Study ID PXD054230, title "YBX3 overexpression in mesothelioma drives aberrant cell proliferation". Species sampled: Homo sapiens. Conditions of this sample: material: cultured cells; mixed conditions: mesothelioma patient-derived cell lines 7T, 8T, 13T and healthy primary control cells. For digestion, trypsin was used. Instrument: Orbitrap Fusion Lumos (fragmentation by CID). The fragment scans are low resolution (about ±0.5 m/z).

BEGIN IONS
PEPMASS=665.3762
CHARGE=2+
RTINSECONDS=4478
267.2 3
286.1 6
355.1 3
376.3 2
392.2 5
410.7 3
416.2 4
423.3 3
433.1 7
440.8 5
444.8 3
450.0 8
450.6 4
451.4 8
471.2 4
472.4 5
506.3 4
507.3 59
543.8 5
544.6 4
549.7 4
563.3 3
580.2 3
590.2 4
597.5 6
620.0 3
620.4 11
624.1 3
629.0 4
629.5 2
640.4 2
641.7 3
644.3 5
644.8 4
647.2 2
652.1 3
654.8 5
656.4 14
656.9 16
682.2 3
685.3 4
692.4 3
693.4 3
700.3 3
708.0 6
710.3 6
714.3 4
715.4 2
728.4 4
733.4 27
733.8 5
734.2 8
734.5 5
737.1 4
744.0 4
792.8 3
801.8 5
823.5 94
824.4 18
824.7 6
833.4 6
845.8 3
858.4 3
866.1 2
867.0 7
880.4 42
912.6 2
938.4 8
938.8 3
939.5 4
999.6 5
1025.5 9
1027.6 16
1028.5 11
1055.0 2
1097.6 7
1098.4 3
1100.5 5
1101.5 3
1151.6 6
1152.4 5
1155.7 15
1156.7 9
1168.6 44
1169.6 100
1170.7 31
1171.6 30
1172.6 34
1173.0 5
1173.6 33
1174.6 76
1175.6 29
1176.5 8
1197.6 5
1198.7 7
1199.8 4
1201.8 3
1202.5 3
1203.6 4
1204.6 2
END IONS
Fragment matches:
mz,ion
286.1,y2-NH3
392.2,b1
507.3,b2
597.5,y4
620.4,b3
656.4,precursor-H2O 2+
710.3,y5
733.4,b4
823.5,y6
824.4,y6 iso1
880.4,b5
938.4,y7
1027.6,b6
1028.5,b6 iso1
1155.7,b7
1156.7,b7 iso1
Call: (tmtpro)-SDIIFFQR, 99%
Calculated monoisotopic mass: 1328.7413 Da; Error: -2.6 ppm; Matched intensity: 33%; Bond coverage: 7 of 7; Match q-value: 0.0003; Protein: Interleukin-18 (IL18, Q14116); Protein positions: 133-140; Taxon: Homo sapiens; Residues whose order the peaks leave open: none